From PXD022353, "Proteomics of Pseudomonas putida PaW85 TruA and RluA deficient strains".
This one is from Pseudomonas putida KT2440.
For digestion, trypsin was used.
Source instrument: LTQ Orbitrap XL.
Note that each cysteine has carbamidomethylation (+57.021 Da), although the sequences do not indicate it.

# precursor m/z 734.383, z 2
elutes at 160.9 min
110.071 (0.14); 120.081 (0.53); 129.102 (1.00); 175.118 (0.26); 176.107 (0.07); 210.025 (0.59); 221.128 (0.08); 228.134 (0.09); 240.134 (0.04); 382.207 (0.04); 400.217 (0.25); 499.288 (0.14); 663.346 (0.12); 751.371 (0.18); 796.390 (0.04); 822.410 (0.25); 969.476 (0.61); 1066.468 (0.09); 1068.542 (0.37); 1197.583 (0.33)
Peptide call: AAKEVFASLFNDR
P(correct): 99%
Formula: C66H102N18O20
Intensity explained: 59%
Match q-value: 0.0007
Source protein: Phosphoenolpyruvate synthase (ppsA, Q88L53)
Organism: Pseudomonas putida
Stretches of unproven order: S8-D12
Peak identities:
969.476	y8
120.081	imm(F)
1068.542	y9
1197.583	y10
175.118	y1
822.410	y7
400.217	b4
751.371	y6
499.288	b5
663.346	y11++
382.207	b4-H2O